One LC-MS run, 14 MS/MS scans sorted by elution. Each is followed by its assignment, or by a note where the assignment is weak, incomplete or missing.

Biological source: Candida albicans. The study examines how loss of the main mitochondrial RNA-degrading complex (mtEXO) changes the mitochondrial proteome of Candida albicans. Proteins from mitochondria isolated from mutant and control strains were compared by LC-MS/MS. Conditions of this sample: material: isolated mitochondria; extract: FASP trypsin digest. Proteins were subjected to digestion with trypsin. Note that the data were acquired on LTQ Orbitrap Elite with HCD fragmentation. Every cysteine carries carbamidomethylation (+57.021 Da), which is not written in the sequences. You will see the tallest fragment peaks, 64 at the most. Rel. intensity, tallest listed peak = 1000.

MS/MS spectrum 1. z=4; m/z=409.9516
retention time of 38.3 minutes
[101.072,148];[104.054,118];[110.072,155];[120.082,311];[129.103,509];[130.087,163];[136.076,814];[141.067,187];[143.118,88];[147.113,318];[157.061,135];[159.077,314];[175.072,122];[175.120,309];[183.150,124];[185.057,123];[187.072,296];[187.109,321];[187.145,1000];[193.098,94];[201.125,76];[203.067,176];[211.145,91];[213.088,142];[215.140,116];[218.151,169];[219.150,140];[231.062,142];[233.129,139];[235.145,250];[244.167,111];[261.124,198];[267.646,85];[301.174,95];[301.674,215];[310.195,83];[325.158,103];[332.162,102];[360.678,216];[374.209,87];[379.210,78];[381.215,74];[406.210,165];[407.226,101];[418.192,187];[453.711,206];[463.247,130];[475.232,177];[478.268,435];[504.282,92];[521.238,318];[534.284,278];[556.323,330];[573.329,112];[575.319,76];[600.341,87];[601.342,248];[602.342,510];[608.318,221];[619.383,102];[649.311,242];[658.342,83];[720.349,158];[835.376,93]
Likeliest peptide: KYNDPLADADACKR
Probability: 0.99
Source protein: pH-responsive protein 1 (PHR1, P43076)
Identified fragments: Y immonium 136.076, b4 521.238, y1 175.120, y4 534.284, y5 649.311, y6 2+ 360.678, y8 2+ 453.711, b4 2+ 261.124, y7 2+ 418.192, b3 406.210, y6 720.349, y3 463.247, y5 2+ 325.158, y7 835.376, y4 2+ 267.646

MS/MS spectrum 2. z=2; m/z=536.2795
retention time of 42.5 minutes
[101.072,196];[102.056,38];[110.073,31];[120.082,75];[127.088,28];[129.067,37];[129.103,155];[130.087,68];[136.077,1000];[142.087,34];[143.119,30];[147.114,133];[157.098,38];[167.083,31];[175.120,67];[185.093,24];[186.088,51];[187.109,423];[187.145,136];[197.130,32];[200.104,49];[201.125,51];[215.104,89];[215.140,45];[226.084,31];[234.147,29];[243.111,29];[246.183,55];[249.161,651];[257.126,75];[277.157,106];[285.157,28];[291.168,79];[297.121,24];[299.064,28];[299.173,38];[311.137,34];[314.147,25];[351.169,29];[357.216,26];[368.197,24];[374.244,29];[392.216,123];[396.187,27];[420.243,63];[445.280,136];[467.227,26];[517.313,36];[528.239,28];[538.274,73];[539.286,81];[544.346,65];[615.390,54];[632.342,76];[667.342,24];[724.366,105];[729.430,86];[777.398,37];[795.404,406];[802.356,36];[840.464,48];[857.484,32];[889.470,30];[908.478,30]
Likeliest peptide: YLANYAAGTK
Probability: 0.65
Identified fragments: Y immonium 136.077, a2 249.161, y8 795.404, internal AG-CO 101.072, y1-H2O 129.103, y1 147.114, b2 277.157, y7 724.366, y1-NH3 130.087, internal AN 186.088, internal AAG 200.104, internal LAN 299.173, internal AG 129.067, y8-H2O 777.398
Another precursor seems to contribute: DVQNAVAQVK, 2+, precursor 536.30. Ions: b2 215.104, y2 246.183, y3 374.244, y4 445.280, y5 544.346, y6 615.390, y7 729.430, y8 857.484

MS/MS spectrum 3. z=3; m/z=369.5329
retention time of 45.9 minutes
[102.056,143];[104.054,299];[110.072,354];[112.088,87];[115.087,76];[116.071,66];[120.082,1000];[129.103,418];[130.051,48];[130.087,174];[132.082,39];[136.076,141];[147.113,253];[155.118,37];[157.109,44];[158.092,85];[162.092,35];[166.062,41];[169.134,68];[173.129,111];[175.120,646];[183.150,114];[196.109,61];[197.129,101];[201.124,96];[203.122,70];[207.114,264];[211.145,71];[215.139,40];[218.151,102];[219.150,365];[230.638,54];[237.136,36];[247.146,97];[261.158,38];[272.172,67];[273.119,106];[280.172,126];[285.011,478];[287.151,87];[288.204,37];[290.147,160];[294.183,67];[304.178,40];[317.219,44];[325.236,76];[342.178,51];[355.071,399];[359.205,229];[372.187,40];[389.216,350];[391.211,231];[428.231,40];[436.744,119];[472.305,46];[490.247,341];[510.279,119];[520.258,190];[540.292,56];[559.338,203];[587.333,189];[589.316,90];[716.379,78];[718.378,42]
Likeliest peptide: SFRPVMVDR
Probability: 0.99
Source protein: NADH dehydrogenase [ubiquinone] flavoprotein 1, mitochondrial (NDH51, Q59TD5)
Identified fragments: F immonium 120.082, y1 175.120, y3 389.216, M immonium 104.054, a2 207.114, b3 391.211, a5 559.338, y4 520.258, b5 587.333, y2 290.147, y8 2+ 510.279, y7 2+ 436.744, y2-NH3 273.119, internal PV 197.129, R-NH3 immonium 112.088, y1-NH3 158.092, y6 716.379, internal PV-CO 169.134, b3 2+ 196.109, y1-H2O 157.109, b6 718.378, y7-NH3 2+ 428.231, internal FR 304.178, y3-NH3 372.187

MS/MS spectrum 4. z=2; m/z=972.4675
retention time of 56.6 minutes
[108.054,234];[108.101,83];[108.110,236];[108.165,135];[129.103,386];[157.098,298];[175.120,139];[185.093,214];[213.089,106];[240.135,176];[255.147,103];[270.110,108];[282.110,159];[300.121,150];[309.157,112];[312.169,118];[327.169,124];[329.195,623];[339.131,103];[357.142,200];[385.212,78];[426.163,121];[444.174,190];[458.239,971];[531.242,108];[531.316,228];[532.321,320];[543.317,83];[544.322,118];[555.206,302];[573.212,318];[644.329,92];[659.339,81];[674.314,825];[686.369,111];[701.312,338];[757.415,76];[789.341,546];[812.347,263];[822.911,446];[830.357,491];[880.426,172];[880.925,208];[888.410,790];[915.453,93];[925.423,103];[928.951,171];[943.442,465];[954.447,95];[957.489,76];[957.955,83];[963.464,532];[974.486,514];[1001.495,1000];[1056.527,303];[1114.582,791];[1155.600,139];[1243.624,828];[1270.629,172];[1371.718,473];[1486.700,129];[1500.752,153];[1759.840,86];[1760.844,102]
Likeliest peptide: SPDGSEKEIIVDTDEGPR
Probability: 0.99
Source protein: acetyl-CoA C-acyltransferase (POT1, A0A1D8PRL6)
Identified fragments: y9 1001.495, y4 458.239, y11 1243.624, y6 674.314, y10 1114.582, y8 888.410, y3 329.195, y7 789.341, p-H2O 2+ 963.464, b8 830.357, y12 1371.718, b9 943.442, y15 2+ 822.911, b7 701.312, b10 1056.527, b6-H2O 555.206, a2 157.098, b8-H2O 812.347, b2 185.093, y16 2+ isotope 880.925, b4 357.142, b5 444.174, b12 1270.629, y16 2+ 880.426, y17 2+ 928.951, b3-H2O 282.110, y13 1500.752, b3 300.121, b11 1155.600, y1 175.120, b14 1486.700, b5-H2O 426.163, y3-NH3 312.169, y12 2+ 686.369, internal PDG 270.110, internal PD 213.089, y2-NH3 255.147, b4-H2O 339.131, b9-H2O 925.423, y16 isotope 1760.844, y16 1759.840

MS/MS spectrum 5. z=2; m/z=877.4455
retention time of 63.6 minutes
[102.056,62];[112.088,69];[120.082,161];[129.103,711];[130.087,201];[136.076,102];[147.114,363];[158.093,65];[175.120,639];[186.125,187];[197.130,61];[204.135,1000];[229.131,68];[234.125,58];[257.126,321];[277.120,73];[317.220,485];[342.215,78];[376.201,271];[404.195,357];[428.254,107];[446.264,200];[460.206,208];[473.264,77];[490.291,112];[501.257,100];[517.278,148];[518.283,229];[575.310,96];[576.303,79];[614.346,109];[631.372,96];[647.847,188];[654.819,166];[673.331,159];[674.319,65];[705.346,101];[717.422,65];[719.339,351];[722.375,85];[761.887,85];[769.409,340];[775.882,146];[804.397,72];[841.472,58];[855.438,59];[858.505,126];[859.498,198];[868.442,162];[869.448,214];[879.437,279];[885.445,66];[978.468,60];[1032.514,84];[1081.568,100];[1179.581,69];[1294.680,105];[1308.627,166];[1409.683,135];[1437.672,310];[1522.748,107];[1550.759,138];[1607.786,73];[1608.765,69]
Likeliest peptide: TDKDGRPVYFEELGK
Probability: 0.99
Source protein: SEC14 cytosolic factor (SEC14, P46250)
Identified fragments: y2 204.135, y1-H2O 129.103, y3 317.220, y1 147.114, b12 2+ 719.339, y13 2+ 769.409, b12 1437.672, b8 869.448, b4 460.206, y1-NH3 130.087, y4 446.264, y11 2+ 647.847, y2-H2O 186.125, b11 2+ 654.819, b11 1308.627, p-H2O 2+ 868.442, F immonium 120.082, b6 673.331, b13 2+ 775.882, b13 1550.759, a12 1409.683, y4-H2O 428.254, y11 1294.680, Y immonium 136.076, y6-NH3 705.346, y9 1081.568, y5 575.310, y6 722.375, b9 1032.514, internal FE 277.120, b14 1607.786, b14 2+ 804.397, R-NH3 immonium 112.088, b10 1179.581, y7 885.445, E immonium 102.056, internal PV 197.130

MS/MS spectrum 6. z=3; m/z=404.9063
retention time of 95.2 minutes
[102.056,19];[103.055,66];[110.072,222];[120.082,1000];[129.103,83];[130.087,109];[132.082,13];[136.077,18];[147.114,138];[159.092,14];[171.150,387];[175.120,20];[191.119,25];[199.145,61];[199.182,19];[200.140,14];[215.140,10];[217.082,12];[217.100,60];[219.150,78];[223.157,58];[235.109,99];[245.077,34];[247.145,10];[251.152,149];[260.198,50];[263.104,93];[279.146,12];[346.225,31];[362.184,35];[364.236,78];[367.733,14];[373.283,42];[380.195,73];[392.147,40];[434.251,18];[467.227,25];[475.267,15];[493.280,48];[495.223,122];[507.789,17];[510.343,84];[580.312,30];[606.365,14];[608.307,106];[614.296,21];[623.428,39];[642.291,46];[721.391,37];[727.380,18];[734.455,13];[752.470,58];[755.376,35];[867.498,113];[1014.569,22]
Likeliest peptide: VVFDEIHLIK
Probability: 0.99
Source protein: Dolichyl-phosphate-mannose--protein mannosyltransferase 5 (PMT5, Q5ACU3)
Identified fragments: F immonium 120.082, a2 171.150, H immonium 110.072, internal IH 251.152, y1 147.114, internal DEIH 495.223, y7 867.498, y1-NH3 130.087, internal FD-CO 235.109, internal FD 263.104, y4 510.343, y1-H2O 129.103, internal IHL 364.236, internal VF-CO 219.150, internal EIH 380.195, b2 199.145, internal IH-CO 223.157, y6 752.470, y2 260.198, internal EIHL 493.280, y3 373.283, internal FDE 392.147, y5 623.428, internal EIH-H2O 362.184, internal DE 245.077, y8 1014.569, E immonium 102.056, y7 2+ 434.251, y8 2+ 507.789, y6-H2O 2+ 367.733, y6-H2O 734.455, internal DE-CO 217.082, internal VF 247.145

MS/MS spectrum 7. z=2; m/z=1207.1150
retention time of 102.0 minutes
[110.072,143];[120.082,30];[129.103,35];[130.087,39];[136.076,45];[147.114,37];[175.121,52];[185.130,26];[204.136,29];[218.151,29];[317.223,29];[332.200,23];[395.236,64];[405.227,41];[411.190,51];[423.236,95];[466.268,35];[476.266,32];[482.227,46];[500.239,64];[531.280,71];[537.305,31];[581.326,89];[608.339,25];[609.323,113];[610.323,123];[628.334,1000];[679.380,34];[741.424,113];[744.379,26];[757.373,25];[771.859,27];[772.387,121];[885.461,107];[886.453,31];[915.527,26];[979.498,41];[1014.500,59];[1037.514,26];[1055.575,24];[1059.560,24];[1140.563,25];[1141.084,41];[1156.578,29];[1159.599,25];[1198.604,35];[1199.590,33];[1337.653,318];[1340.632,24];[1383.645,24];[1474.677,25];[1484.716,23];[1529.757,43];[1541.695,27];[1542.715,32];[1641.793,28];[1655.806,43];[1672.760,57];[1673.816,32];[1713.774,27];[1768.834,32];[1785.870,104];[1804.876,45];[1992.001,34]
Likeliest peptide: ALTHWYIETNENSILPPSEAK
Probability: 0.99
Source protein: Dolichyl-phosphate-mannose--protein mannosyltransferase 1 (PMT1, O74189)
Identified fragments: y6 628.334, H immonium 110.072, y6-H2O 610.323, b6 772.387, y7 741.424, b5 609.323, b7 885.461, b15 1785.870, b4 423.236, a5 581.326, y5 531.280, b8 1014.500, internal PPSE 411.190, internal PPSEA 482.227, Y immonium 136.076, y16 1804.876, b14-NH3 1655.806, b4-H2O 405.227, y1-NH3 130.087, y1 147.114, y1-H2O 129.103, p-NH3 2+ 1198.604, b15-NH3 1768.834, b13-NH3 1542.715, y2 218.151, b13-H2O 1541.695, b13-NH3 2+ 771.859, b2 185.130, y10 1055.575, b11-H2O 1340.632

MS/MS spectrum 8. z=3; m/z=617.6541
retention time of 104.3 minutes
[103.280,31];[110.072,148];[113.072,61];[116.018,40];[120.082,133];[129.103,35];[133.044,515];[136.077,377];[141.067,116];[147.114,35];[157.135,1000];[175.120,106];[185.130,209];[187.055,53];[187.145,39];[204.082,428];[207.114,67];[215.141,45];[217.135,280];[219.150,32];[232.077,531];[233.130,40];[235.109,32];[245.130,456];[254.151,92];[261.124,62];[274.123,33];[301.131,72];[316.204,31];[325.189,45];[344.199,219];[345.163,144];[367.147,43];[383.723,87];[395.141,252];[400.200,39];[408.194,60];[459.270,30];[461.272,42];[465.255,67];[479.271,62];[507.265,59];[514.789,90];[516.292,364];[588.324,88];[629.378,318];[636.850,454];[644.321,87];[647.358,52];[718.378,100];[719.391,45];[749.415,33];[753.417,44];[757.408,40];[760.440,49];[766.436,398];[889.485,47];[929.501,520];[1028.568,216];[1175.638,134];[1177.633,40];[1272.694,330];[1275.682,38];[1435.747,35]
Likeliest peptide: AICAYPFVYHIGNGIR
Probability: 0.99
Source protein: Uncharacterized protein (CAALFM_C201690WA, Q5ALU6)
Identified fragments: a2 157.135, internal CA 232.077, y8 929.501, C(cam) immonium 133.044, internal PF 245.130, y11 2+ 636.850, internal CA-CO 204.082, y7 766.436, Y immonium 136.077, y5 516.292, y11 1272.694, y6 629.378, internal PF-CO 217.135, internal CAY 395.141, internal PFV 344.199, y9 1028.568, b2 185.130, H immonium 110.072, b3 345.163, y10 1175.638, F immonium 120.082, y1 175.120, y12 2+ 718.378, y9 2+ 514.789, y10 2+ 588.324, y7 2+ 383.723, internal PFVYH 644.321, internal YH 301.131, y8 2+ 465.255, internal AY-CO 207.114, internal YP 261.124, internal YPF 408.194, internal YPFV 507.265, internal YP-CO 233.130, internal PFVYHI 757.408, internal VYH 400.200, y12 1435.747, y7-NH3 749.415, internal IC 274.123, internal AY 235.109, y4 459.270
Another precursor seems to contribute: ETIELWSNLK, 2+, precursor 616.83. Ions: y1 147.114, y4 461.272, y5 647.358, y6 760.440, y7 889.485

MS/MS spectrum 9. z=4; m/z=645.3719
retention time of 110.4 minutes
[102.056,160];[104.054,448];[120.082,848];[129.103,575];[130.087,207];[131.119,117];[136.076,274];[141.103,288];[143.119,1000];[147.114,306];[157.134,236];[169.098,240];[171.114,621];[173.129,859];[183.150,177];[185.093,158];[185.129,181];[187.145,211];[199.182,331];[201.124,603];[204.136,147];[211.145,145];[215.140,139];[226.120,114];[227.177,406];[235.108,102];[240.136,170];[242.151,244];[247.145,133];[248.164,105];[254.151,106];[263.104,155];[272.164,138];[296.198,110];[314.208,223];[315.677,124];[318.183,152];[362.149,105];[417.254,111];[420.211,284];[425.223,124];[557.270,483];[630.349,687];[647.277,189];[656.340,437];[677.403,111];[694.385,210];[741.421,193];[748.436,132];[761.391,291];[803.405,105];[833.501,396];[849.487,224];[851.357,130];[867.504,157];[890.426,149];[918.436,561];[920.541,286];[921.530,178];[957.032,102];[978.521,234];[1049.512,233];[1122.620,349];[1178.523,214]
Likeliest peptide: SLLLAPAAGDKPQPIKPYIDELTK
Probability: 0.90
Source protein: MICOS complex subunit MIC60 (MIC60, Q5A044)
Identified fragments: a2 173.129, b2 201.124, y1-H2O 129.103, y1 147.114, Y immonium 136.076, y8 978.521, b3 314.208, y19 3+ 694.385, y1-NH3 130.087, internal APA 240.136, E immonium 102.056, b3-H2O 296.198, y2 248.164, y17 2+ 957.032

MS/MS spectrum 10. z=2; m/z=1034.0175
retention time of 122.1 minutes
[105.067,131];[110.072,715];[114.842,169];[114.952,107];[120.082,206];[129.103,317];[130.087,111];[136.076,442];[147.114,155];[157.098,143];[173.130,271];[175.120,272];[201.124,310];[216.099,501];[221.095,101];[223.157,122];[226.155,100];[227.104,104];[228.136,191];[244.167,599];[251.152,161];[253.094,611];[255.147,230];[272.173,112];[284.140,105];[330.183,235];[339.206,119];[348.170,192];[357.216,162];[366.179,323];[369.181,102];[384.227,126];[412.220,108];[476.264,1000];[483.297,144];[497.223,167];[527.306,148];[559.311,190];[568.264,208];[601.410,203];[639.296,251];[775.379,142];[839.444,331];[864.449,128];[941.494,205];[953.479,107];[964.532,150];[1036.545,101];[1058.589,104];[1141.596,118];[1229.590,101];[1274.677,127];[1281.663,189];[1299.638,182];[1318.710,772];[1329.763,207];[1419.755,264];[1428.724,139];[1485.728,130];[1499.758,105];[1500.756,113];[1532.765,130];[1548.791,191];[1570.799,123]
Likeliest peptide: HDLMAAFGGTLNPGASPWPK
Probability: 0.99
Source protein: Ato2p (ATO2, A0A1D8PJ42)
Identified fragments: H immonium 110.072, b2 253.094, y2 244.167, internal GGT 216.099, y8 839.444, b3 366.179, y1-H2O 129.103, b6 639.296, b5 568.264, F immonium 120.082, b3-H2O 348.170, y13 1281.663, b4 497.223, y1 147.114, y4 527.306, y14 1428.724, y16 1570.799, y15 isotope 1500.756, y1-NH3 130.087, y9 953.479, y15 1499.758, y2-H2O 226.155

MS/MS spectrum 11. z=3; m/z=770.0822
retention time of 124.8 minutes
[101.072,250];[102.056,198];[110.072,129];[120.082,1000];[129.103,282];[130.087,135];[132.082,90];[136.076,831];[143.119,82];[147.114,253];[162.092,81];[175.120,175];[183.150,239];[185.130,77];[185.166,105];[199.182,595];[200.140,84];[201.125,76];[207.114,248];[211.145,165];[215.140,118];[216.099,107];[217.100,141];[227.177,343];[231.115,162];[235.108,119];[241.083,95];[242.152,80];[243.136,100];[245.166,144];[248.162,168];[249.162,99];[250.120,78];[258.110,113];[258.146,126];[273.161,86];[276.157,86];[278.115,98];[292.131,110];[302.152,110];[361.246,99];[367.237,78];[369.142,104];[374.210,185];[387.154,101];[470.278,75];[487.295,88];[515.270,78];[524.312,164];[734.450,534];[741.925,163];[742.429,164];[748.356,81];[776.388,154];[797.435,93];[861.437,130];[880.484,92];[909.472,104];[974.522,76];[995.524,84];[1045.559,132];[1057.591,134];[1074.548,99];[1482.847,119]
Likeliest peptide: LIEEQYLQESNNLPIYLTK
Probability: 0.90
Source protein: Sam51p (SAM51, A0A1D8PN01)
Identified fragments: Y immonium 136.076, a2 199.182, y6 734.450, b2 227.177, y1-H2O 129.103, y1 147.114, Q immonium 101.072, E immonium 102.056, internal PIY 374.210, y2 248.162, y4 524.312, b6 776.388, y1-NH3 130.087, internal EEQ-H2O 369.142, internal EEQ 387.154, y3 361.246, internal LPIY 487.295

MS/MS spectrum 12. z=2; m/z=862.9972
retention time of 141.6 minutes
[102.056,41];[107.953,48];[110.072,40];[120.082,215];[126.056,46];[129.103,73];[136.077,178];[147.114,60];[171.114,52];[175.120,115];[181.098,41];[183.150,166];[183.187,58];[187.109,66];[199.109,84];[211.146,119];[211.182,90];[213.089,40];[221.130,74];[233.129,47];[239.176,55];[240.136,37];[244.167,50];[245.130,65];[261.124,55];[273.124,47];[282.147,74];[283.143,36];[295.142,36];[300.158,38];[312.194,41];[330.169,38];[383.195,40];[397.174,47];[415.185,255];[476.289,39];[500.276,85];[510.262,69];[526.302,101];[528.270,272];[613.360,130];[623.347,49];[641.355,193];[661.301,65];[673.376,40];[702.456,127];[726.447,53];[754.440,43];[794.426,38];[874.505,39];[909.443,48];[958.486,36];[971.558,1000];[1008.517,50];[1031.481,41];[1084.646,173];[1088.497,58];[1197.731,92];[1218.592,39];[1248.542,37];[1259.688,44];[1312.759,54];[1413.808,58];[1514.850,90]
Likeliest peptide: IPTTDLLPGDLISITR
Probability: 0.99
Source protein: Ion-transporting P-type ATPase (SPF1, Q59Q34)
Identified fragments: y9 971.558, b5 528.270, internal PTTD 415.185, b6 641.355, y10 1084.646, a2 183.150, a6 613.360, y6 702.456, b2 211.146, y1 175.120, y11 1197.731, y14 1514.850, a5 500.276, internal PT 199.109, internal PTT-H2O 282.147, b5-H2O 510.262, y13 1413.808, y12 1312.759, a7 726.447, internal PT-CO 171.114, b6-H2O 623.347, b7 754.440, internal PT-H2O 181.098, b3 312.194, internal LPGD 383.195, y4 476.289, y8 874.505, internal PTT 300.158, internal TDL 330.169

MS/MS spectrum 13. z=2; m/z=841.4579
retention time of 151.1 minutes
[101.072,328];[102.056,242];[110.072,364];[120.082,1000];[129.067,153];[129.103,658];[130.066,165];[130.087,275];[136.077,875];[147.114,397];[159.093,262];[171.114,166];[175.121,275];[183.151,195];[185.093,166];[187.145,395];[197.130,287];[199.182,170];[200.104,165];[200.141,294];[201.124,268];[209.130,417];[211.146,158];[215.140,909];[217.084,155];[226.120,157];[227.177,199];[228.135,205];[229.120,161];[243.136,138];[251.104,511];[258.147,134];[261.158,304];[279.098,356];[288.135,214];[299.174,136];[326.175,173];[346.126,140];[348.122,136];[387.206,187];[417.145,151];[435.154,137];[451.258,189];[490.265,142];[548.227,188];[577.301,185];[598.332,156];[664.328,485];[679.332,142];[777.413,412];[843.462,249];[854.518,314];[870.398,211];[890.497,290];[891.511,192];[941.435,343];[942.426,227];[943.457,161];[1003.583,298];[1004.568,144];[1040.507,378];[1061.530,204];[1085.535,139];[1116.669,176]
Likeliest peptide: DYSSLLLLLSSTQNK
Probability: 0.99
Source protein: Coatomer subunit beta' (SEC27, A0A1D8PPV5)
Identified fragments: Y immonium 136.077, y1-H2O 129.103, a2 251.104, y6 664.328, y7 777.413, y1 147.114, b2 279.098, Q immonium 101.072, y2 261.158, y9 1003.583, y8 890.497, y1-NH3 130.087, y5 577.301, y10 1116.669, b6 679.332, y4 490.265, b4-H2O 435.154, b3-H2O 348.122

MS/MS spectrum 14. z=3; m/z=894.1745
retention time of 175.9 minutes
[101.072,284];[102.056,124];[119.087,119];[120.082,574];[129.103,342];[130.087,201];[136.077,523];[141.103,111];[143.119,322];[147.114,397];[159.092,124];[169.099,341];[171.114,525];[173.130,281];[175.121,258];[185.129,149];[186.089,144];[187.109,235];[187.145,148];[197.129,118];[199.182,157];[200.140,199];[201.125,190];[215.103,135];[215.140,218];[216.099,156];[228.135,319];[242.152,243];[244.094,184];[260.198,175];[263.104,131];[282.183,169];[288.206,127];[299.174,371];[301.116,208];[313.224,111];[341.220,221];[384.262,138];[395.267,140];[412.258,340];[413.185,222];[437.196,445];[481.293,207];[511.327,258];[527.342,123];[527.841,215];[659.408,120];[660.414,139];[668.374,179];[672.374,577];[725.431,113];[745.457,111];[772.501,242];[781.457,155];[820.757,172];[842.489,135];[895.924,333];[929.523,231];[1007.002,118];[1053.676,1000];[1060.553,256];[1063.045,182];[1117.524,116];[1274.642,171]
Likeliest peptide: AVIGAVVDVQFDEGNLPAILNALTLK
Probability: 0.90
Source protein: ATP synthase subunit beta (ATP2, A0A1D8PKZ9)
Identified fragments: y10 1053.676, F immonium 120.082, b2 171.114, y1 147.114, internal LNA 299.174, y1-H2O 129.103, b5 412.258, a2 143.119, internal GAV 228.135, Q immonium 101.072, b6 511.327, internal IGA 242.152, y7 772.501, b4 341.220, internal EGN 301.116, y1-NH3 130.087, y2 260.198, internal LPA 282.183, internal LPAI 395.267, y13-H2O 2+ 660.414, a5 384.262, E immonium 102.056, y10 2+ 527.342, y6 659.408, b8 725.431, a4 313.224